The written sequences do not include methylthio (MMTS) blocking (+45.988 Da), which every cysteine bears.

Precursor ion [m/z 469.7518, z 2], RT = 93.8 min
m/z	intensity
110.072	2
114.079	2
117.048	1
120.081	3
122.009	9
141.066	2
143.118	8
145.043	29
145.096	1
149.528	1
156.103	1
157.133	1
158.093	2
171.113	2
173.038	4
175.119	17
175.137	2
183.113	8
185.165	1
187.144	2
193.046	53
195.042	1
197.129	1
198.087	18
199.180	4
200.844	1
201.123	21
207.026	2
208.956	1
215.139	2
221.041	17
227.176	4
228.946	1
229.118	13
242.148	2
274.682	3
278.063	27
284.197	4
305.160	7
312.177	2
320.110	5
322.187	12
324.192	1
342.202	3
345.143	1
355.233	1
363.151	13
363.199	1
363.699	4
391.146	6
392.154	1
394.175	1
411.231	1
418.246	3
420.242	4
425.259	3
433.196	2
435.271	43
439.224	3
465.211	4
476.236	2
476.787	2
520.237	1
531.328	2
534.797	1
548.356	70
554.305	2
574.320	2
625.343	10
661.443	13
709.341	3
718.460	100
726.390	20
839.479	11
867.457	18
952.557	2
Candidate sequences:
1. ACGLIIFR 0.99
Modifications: only the fixed ones | Formula: C42H71N11O9S2 | Precursor error: +1.4 ppm | Bonds covered: 7 of 7 | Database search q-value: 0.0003 | From protein: Bis(5'-nucleosyl)-tetraphosphatase [asymmetrical] (Nudt2, Q6PEC0) | Location: 5-12 | Protein's organism: Rattus norvegicus | Measured neutral mass: 937.489 Da | Stretches of unproven order: none
Matched peaks:
120.081,immonium F
143.118,int(GL-CO)
158.093,y1-NH3
171.113,int(GL)
175.119,y1
193.046,a2
199.180,int(LI-CO)
207.026,int(CG)
221.041,b2
227.176,int(LI)
274.682,y4 2+
278.063,b3
284.197,int(GLI)
305.160,y2-NH3
320.110,int(CGL)
322.187,y2
363.151,a4
391.146,b4
418.246,y3-NH3
433.196,int(CGLI)
435.271,y3
531.328,y4-NH3
548.356,y4
661.443,y5
718.460,y6
867.457,y7

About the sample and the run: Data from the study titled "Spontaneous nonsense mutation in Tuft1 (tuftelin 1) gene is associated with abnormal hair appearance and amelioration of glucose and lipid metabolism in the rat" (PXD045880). organism=Rattus norvegicus. Experimental condition: strain: BXH6 recombinant inbred; material: liver; genotype: wild type. Digest: trypsin. Instrument = Orbitrap Exploris 480; fragmentation = HCD.